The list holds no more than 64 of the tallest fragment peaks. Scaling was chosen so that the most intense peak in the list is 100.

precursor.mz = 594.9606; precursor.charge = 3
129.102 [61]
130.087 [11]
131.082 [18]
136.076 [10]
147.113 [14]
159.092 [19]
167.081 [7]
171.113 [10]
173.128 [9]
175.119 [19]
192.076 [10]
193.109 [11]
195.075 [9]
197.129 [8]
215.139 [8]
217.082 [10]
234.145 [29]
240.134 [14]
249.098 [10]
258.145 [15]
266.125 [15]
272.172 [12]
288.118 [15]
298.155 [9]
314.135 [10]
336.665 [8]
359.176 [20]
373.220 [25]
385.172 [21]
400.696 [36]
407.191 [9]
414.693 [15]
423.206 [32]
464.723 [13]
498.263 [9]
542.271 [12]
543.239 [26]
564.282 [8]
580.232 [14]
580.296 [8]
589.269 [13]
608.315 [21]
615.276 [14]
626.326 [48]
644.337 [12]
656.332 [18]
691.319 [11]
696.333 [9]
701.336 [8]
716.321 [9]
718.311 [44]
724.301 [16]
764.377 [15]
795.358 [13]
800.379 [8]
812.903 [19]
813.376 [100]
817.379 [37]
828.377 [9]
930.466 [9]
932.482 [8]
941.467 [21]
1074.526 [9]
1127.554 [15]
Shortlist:
#1 [+57.0215]-TPSEALWKPTHEDSK, good, 90%
Chemical formula: C78H119N21O27 | Theoretical neutral mass: 1781.8584 Da | Protein match: General transcription factor 3C polypeptide 4 (GTF3C4, Q9UKN8) | Species: Homo sapiens | Order taken from the database: S3-A5, H11-D13
Annotation: 129.102 [y1-H2O] | 130.087 [y1-NH3] | 131.082 [a1] | 147.113 [y1] | 159.092 [immonium W] | 234.145 [y2] | 288.118 [internal SEA] | 314.135 [internal PSE] | 385.172 [internal PSEA] | 407.191 [y7++] | 542.271 [y14+++] | 543.239 [b5] | 564.282 [y9++] | 615.276 [y5] | 644.337 [b11-H2O++] | 656.332 [b6] | 716.321 [y6] | 764.377 [y13++] | 795.358 [y7-H2O] | 812.903 [y14++] | 813.376 [y7] | 941.467 [y8] | 1127.554 [y9]

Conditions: Origin (species): Homo sapiens. Sample conditions: strain: HEK293T; material: cells; treatment: paclitaxel (mitotic arrest); time: mitosis; medium: DMEM with 10% fetal bovine serum; extract: anti-FLAG immunoprecipitation, in-gel digest. Enzyme used for proteolysis: trypsin. Run on Q Exactive HF, fragmented with HCD.